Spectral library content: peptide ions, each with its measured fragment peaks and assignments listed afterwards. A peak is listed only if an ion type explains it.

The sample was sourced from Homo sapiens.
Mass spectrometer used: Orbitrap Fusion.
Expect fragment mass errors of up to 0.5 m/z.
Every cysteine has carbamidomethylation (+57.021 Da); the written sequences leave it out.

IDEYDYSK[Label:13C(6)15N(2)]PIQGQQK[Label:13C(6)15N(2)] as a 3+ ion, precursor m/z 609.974
155.05 13 y1
201.07 28 a2
229.10 40 b2
283.14 8 y2
393.20 8 y3-H2O
394.18 13 y3-NH3
468.25 26 y4
471.78 9 y8++
515.46 8 y9++
578.30 9 y5-H2O
579.29 15 y5-NH3
596.39 18 y5
654.33 15 y11++
709.34 8 y6
736.05 14 y12++
788.40 7 y7-H2O
789.38 13 y7-NH3
800.15 8 y13++
806.41 100 y7
807.43 37 y7 M+1
942.50 15 y8
943.57 7 y8 M+1
1029.56 22 y9
1030.53 11 y9 M+1
1192.58 8 y10
1307.58 7 y11
Posterior probability: 0.99

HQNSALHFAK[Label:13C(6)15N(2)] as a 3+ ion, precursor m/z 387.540
110.09 100 imm. H
120.15 16 imm. F
137.14 39 y1-H2O
155.14 22 y1
226.17 12 y2
248.10 4 b2-H2O
249.11 8 b2-NH3
266.10 14 b2
362.13 7 b3-H2O
373.25 14 y3
380.25 9 b3
449.19 6 b4-H2O
467.18 7 b4
510.27 10 y4
538.18 6 b5
651.30 12 b6
652.29 3 b6 M+1
Posterior probability: 0.99

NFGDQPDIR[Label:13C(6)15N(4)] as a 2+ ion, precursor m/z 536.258
120.06 83 imm. F
167.04 7 y1-H2O
185.12 24 y1
234.11 72 a2
245.03 11 b2-NH3
262.07 14 b2
280.15 7 y2-H2O
298.16 100 y2
302.15 6 b3-NH3
319.11 6 b3
413.18 6 y3
417.09 8 b4-NH3
434.24 6 b4
492.29 11 y4-H2O
510.31 41 y4
511.28 13 y4 M+1
620.24 8 y5-H2O
621.31 13 y5-NH3
638.34 42 y5
639.39 16 y5 M+1
753.34 8 y6
810.39 63 y7
811.36 29 y7 M+1
Posterior probability: 0.99

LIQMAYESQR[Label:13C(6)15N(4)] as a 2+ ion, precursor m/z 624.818
136.08 45 imm. Y
167.03 14 y1-H2O
185.14 50 y1
199.14 100 a2
227.17 26 b2
313.19 10 y2
346.68 9 y5++
355.20 26 b3
400.19 34 y3
529.28 41 y4
692.28 53 y5
693.22 18 y5 M+1
763.36 64 y6
764.40 27 y6 M+1
894.40 78 y7
895.40 39 y7 M+1
1004.47 14 y8-H2O
1005.40 29 y8-NH3
1006.43 17 y8-NH3 M+1
1022.43 91 y8
1023.42 56 y8 M+1
Posterior probability: 0.99

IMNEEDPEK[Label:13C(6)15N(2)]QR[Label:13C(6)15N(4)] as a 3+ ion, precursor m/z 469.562
157.11 6 y2++
185.11 28 y1
217.13 39 a2
226.08 10 y5+++
295.17 8 y2-H2O
313.21 19 y2
338.28 40 y5++
359.17 8 b3
395.89 9 y6++
449.33 18 y3
450.30 6 y3 M+1
451.42 12 y7-H2O++
578.34 12 y4
581.93 17 y9++
647.41 10 y10++
657.40 10 y5-H2O
675.40 100 y5
676.39 24 y5 M+1
790.40 14 y6
791.45 6 y6 M+1
919.47 20 y7
920.51 7 y7 M+1
1048.45 10 y8
Posterior probability: 0.99

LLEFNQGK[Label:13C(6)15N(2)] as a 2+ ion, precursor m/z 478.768
120.13 35 imm. F
137.11 18 y1-H2O
155.09 9 y1
199.22 100 a2
212.16 13 y2
227.17 26 b2
323.22 25 y3-NH3
340.25 16 y3
437.23 11 y4-NH3
454.24 22 y4
601.35 39 y5
602.35 8 y5 M+1
712.38 19 y6-H2O
730.42 60 y6
731.41 18 y6 M+1
843.40 25 y7
844.43 12 y7 M+1
Posterior probability: 0.99